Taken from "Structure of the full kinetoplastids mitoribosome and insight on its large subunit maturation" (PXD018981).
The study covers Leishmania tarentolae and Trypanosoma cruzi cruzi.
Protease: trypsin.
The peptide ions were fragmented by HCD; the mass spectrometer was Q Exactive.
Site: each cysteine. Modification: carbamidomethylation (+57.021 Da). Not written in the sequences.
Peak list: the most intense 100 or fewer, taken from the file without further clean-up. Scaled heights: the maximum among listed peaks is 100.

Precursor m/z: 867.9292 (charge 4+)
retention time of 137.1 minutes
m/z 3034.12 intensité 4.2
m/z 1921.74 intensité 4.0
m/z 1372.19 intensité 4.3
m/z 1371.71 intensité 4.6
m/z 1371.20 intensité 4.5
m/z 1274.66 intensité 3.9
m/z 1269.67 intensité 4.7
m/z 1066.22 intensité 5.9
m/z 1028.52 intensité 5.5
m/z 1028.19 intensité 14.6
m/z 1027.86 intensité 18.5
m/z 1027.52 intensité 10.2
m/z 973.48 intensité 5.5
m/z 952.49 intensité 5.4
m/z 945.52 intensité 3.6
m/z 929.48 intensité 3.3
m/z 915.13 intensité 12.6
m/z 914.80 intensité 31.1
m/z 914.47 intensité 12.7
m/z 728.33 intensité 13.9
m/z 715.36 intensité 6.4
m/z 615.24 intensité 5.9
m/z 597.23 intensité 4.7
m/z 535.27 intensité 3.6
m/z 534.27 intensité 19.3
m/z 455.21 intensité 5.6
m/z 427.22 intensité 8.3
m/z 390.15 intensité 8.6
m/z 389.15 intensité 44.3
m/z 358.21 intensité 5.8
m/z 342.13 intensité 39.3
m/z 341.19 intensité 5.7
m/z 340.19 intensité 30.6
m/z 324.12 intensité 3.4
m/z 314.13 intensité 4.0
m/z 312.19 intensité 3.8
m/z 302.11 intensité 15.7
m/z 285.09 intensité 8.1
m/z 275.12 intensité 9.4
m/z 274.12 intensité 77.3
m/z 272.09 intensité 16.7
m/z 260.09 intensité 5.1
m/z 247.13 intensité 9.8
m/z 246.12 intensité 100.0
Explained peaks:
534.27: y4
973.48: y9
1371.20: y24 2+
914.47: y24 3+
1027.52: y27 3+
274.12: b2
389.15: b3
615.24: b5
728.33: b6
597.23: b5-H2O
246.12: a2
302.11: int. WD
340.19: int. PEI
342.13: int. DPE
358.21: int. PLF
455.21: int. DPEI
247.13: a2 M+1
275.12: b2 M+1
341.19: int. PEI M+1
390.15: b3 M+1
535.27: y4 M+1
914.80: y24 3+ M+1
915.13: y24 3+ M+2
1371.71: y24 2+ M+1
Suggested sequence: SWDPEIPLFLEDVDEFGRPPRPVAGDMVER
Probability: 0.60
Lower-ranked matches: none in contention
Measured neutral mass: 3467.688 Da